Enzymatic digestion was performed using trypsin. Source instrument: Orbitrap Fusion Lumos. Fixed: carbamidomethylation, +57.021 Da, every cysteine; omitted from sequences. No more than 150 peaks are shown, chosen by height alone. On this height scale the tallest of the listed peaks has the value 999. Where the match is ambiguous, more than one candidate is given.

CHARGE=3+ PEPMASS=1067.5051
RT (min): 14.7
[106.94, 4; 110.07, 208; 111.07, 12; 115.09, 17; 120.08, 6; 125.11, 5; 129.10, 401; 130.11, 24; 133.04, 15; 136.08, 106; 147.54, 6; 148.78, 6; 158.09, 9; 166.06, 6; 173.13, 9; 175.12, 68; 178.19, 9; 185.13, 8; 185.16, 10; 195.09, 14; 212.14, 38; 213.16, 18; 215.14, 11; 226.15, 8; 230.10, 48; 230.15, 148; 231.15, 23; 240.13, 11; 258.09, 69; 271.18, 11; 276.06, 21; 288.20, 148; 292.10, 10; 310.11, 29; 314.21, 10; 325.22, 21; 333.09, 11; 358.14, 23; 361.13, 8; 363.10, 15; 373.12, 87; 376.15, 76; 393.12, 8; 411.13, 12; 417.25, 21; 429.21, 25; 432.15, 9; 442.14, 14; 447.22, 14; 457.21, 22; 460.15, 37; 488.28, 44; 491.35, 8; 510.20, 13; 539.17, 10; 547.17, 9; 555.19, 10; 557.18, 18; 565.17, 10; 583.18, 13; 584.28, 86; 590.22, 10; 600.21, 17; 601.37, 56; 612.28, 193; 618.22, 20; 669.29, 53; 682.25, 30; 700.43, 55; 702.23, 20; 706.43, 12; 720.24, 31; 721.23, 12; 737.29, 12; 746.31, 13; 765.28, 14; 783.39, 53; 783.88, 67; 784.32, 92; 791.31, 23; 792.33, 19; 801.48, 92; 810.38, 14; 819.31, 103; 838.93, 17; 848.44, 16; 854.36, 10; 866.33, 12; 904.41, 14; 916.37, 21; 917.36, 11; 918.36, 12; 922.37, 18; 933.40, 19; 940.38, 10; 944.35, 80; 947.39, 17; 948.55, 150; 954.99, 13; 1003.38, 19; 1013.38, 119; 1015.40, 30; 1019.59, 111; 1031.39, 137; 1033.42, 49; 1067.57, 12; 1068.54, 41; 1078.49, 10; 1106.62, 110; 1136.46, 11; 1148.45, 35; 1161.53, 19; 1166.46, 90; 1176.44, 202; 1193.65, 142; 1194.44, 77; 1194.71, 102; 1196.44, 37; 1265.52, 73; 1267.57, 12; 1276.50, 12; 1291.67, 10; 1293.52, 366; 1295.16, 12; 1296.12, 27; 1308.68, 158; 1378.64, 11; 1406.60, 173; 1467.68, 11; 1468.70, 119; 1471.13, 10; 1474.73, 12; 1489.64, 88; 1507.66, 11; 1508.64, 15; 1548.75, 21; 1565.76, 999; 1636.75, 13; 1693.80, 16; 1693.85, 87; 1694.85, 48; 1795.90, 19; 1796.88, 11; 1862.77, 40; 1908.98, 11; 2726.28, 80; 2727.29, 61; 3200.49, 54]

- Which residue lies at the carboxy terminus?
  Residue: arginine (R).

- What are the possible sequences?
  (pyro)-QYTVHGDCSYVLTKPCDSSAFTVLAELR
Match confidence: 0.99

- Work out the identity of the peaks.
  110.07 is imm(H), 111.07 is imm(H) M+1, 120.08 is imm(F), 133.04 is imm(C(cam)), 136.08 is imm(Y), 158.09 is y1-NH3, 175.12 is y1, 185.13 is int LA, 185.16 is int VL-CO, 195.09 is int HG, 212.14 is int TK-H2O, 213.16 is int VL, 215.14 is int LT, 226.15 is int KP, 230.10 is int PC-CO, 230.15 is int TK, 231.15 is int TK M+1, 258.09 is int PC, 271.18 is y2-NH3, 276.06 is int DC, 288.20 is y2, 310.11 is int HGD, 314.21 is int VLT, 333.09 is int GDC, 358.14 is b3-H2O, 361.13 is int DSSA, 363.10 is int DCS, 373.12 is int PCD, 376.15 is b3, 393.12 is int CSY-H2O, 411.13 is int CSY, 417.25 is y3, 457.21 is b4-H2O, 460.15 is int PCDS, 488.28 is y4, 510.20 is int CSYV, 584.28 is a5, 601.37 is y5, 612.28 is b5, 618.22 is int PCDSSA, 669.29 is b6, 700.43 is y6, 783.39 is y14++, 783.88 is y14++ M+1, 784.32 is b7, 801.48 is y7, 838.93 is y15-NH3++, 916.37 is a8, 944.35 is b8, 948.55 is y8, 1013.38 is b9-H2O, 1019.59 is y9, 1031.39 is b9, 1106.62 is y10, 1176.44 is b10-H2O, 1193.65 is y11, 1265.52 is a11, 1276.50 is b11-NH3, 1293.52 is b11, 1308.68 is y12, 1406.60 is b12, 1468.70 is y13, 1489.64 is b13-H2O, 1507.66 is b13, 1565.76 is y14, 1693.85 is y15, 1694.85 is y15 M+1, 2726.28 is y24, 2727.29 is y24 M+1, 3200.49 is p